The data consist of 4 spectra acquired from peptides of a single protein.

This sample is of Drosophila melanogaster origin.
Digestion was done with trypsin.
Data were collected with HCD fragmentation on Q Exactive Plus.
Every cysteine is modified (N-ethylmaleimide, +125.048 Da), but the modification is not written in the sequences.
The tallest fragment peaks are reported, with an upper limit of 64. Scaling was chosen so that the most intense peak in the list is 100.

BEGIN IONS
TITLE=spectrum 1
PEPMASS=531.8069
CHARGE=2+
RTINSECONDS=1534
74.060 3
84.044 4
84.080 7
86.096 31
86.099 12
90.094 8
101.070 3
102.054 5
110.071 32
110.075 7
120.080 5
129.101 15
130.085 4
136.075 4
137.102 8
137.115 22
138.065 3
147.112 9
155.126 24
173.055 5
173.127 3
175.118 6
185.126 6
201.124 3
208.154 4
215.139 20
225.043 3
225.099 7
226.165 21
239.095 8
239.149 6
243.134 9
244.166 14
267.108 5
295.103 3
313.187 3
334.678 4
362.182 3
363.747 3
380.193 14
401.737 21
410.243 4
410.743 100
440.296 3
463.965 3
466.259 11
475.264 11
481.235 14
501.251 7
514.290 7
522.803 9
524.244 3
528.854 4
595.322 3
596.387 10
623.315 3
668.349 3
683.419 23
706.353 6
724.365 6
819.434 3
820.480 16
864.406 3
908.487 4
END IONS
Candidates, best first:
- LEHSGVTIAK(+8.01), probability 0.99
Fragment matches: y1 at 155.126, y2 at 226.165, y4 at 440.296, y6 at 596.387, y7 at 683.419, y8 at 820.480, y8 2+ at 410.743, y9 2+ at 475.264, b2 at 243.134, b3 at 380.193, b5 at 524.244, b6 at 623.315, b7 at 724.365, b9 at 908.487, y1-H2O at 137.115, y2-H2O at 208.154, y8-H2O 2+ at 401.737, y9-H2O 2+ at 466.259, b3-H2O at 362.182, b7-H2O at 706.353, b8-H2O at 819.434, a2 at 215.139, a6 at 595.322, parent-H2O 2+ at 522.803, int. VT-CO at 173.127, int. VT at 201.124, int. HS at 225.099, int. EH at 267.108, imm(T) at 74.060, imm(E-H2O) at 84.044, imm(L/I) at 86.096, imm(E) at 102.054, imm(H) at 110.071

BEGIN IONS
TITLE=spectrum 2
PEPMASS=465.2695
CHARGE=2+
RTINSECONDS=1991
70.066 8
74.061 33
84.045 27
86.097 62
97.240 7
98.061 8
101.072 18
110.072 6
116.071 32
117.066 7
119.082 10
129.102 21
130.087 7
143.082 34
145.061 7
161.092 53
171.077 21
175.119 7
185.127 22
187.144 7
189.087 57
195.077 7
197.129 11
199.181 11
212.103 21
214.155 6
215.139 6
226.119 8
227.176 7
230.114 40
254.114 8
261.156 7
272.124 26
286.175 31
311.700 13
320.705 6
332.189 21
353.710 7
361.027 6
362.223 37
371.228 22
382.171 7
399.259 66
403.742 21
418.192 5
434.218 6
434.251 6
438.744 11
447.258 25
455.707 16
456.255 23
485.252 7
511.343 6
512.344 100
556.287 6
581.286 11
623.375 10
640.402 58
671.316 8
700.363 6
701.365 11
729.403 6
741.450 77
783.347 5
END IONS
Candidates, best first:
- STTQILTR(+10.01), probability 0.99
Fragment matches: y1 at 185.127, y2 at 286.175, y3 at 399.259, y4 at 512.344, y5 at 640.402, y5 2+ at 320.705, y6 at 741.450, y6 2+ at 371.228, b2 at 189.087, b4 at 418.192, y5-NH3 at 623.375, y5-H2O 2+ at 311.700, y6-H2O 2+ at 362.223, b2-H2O at 171.077, b3-H2O at 272.124, a2 at 161.092, int. LT-CO at 187.144, int. LT-H2O at 197.129, int. IL-CO at 199.181, int. TQ-H2O at 212.103, int. LT at 215.139, int. IL at 227.176, int. TQ at 230.114, imm(T) at 74.061, imm(Q-NH3) at 84.045, imm(L/I) at 86.097, imm(Q) at 101.072

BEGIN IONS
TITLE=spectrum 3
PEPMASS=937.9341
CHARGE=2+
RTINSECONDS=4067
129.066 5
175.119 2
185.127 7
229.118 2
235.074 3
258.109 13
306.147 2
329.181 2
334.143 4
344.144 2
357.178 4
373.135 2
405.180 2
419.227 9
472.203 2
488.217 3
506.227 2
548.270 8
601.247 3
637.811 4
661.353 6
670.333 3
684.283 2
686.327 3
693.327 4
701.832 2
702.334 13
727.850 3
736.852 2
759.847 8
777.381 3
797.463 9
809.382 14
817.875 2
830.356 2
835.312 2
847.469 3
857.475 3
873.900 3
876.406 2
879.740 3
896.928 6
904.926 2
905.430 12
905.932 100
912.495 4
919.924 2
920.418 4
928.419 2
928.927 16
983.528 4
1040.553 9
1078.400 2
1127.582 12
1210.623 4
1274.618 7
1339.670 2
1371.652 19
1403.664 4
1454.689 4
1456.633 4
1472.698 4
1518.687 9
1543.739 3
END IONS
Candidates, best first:
- GAEVDEM(+15.99)SGADK(+8.01)LESFR(+10.01), probability 0.99
Fragment matches: y1 at 185.127, y3 at 419.227, y4 at 548.270, y5 at 661.353, y6 at 797.463, y7 at 912.495, y8 at 983.528, y9 at 1040.553, y10 at 1127.582, y11 at 1274.618, y11 2+ at 637.811, y12 at 1403.664, y12 2+ at 702.334, y13 at 1518.687, y13 2+ at 759.847, y14 2+ at 809.382, y15 2+ at 873.900, b2 at 129.066, b3 at 258.109, b4 at 357.178, b5 at 472.203, b6 at 601.247, b8 at 835.312, b11 at 1078.400, b14 at 1456.633, y11-CH4SO at 1210.623, y12-CH4SO at 1339.670, y12-CH4SO 2+ at 670.333, y12-H2O 2+ at 693.327, y13-CH4SO at 1454.689, y13-CH4SO 2+ at 727.850, y14-CH4SO 2+ at 777.381, b7-CH4SO at 684.283, a4 at 329.181, parent-CH4SO 2+ at 905.932, parent-H2O 2+ at 928.927, int. EV at 229.118, int. M(+15.99)S at 235.074, int. EVD at 344.144

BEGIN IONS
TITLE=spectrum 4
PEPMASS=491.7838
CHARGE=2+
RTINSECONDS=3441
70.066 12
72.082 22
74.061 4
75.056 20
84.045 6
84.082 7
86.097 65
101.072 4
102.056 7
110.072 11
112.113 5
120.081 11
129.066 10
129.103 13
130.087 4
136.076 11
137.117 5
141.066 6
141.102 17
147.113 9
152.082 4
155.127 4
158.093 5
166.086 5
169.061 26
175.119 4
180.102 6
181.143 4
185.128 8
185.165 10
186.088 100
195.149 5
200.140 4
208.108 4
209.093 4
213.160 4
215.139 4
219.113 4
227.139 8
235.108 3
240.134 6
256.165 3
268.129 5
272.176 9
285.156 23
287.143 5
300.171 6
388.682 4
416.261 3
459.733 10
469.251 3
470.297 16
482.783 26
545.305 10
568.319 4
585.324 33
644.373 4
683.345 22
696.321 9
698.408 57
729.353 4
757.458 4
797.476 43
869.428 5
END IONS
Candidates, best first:
- GQVLDTLAR(+10.01), probability 0.99
Fragment matches: y1 at 185.128, y2 at 256.165, y4 at 470.297, y5 at 585.324, y6 at 698.408, y7 at 797.476, b2 at 186.088, b3 at 285.156, y4-NH3 2+ at 227.139, b2-NH3 at 169.061, b3-NH3 at 268.129, a2 at 158.093, int. VL-CO at 185.165, int. VL at 213.160, int. TL at 215.139, imm(V) at 72.082, imm(T) at 74.061, imm(Q-NH3) at 84.045, imm(L/I) at 86.097, imm(Q) at 101.072

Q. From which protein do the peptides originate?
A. Xaa-Pro aminopeptidase ApepP (ApepP, Q9VJG0).

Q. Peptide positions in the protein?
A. STTQILTR (4-11), LEHSGVTIAK (172-181), GAEVDEMSGADKLESFR (347-363), GQVLDTLAR (458-466).

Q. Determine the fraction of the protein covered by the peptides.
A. Of the 613 residues in the protein, the peptides cover 44, or 7%.